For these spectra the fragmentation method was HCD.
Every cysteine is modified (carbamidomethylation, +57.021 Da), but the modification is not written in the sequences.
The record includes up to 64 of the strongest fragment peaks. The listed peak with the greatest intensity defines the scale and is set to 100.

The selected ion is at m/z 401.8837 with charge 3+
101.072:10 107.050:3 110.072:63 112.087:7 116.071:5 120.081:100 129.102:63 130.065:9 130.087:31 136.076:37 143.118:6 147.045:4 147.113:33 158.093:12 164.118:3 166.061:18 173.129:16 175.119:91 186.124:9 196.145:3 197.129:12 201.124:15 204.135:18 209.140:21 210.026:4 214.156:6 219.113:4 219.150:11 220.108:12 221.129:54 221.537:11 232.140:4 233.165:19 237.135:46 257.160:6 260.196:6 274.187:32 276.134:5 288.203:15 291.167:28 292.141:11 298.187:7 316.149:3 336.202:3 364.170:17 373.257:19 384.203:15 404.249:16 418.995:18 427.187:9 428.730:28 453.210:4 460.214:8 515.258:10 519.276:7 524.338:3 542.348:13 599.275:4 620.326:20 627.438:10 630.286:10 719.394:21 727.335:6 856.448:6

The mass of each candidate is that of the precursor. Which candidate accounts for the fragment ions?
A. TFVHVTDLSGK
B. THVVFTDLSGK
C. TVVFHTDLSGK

A = TFVHVTDLSGK.

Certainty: 99%
Assignments: {"120.08": "immonium F", "110.07": "immonium H", "129.10": "y1-H2O", "221.13": "a2", "147.11": "y1", "130.09": "y1-NH3", "428.73": "y8++", "291.17": "y3", "719.39": "y7", "620.33": "y6", "204.14": "y2", "404.25": "y4", "384.20": "internal-FVH", "186.12": "y2-H2O", "519.28": "y5", "856.45": "y8", "453.21": "internal-HVTD", "336.20": "internal-VHV", "316.15": "internal-VTD"}